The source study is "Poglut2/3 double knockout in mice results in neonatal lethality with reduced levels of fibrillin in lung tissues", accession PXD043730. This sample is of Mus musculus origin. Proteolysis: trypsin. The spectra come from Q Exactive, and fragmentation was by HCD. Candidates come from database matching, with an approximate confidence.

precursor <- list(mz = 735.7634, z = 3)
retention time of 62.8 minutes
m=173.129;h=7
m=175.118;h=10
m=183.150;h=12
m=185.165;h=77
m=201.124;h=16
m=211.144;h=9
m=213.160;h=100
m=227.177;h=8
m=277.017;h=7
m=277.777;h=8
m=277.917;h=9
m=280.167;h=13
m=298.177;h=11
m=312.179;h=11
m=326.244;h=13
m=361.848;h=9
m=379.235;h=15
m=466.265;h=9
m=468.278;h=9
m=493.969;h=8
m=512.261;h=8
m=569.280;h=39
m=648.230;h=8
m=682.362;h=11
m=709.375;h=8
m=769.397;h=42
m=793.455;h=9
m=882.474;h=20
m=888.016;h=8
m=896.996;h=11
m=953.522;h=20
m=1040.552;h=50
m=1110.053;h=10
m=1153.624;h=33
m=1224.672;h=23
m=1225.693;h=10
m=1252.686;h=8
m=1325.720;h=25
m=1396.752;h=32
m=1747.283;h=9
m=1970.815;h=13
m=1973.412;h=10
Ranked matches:
#1 VLLSPLSVATALSALSLGAEHR (confidence 99%)
Molecular formula: C98H169N27O30; Monoisotopic mass: 2204.2529 Da; Intensity explained: 79%; Cleavages seen: 16 of 21; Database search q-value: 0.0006; Source protein: Pigment epithelium-derived factor (Serpinf1, P97298); Observed mass: 2204.268 Da; Peptide ends: one end was not made by the enzyme; Stretches of unproven order: V1-L2, P5-V8, A19-E20
Marked peaks:
y1	175.118
y2	312.179
y4	512.261
y5	569.280
y6	682.362
y7	769.397
y8	882.474
y9	953.522
y10	1040.552
y11	1153.624
y12	1224.672
y13	1325.720
y14	1396.752
y18++	896.996
b2	213.160
b3	326.244
a2	185.165
int. LS-CO	173.129
int. PL-CO	183.150
int. LS	201.124
int. PL	211.144
int. LL	227.177
int. LSP-H2O	280.167
int. LSP	298.177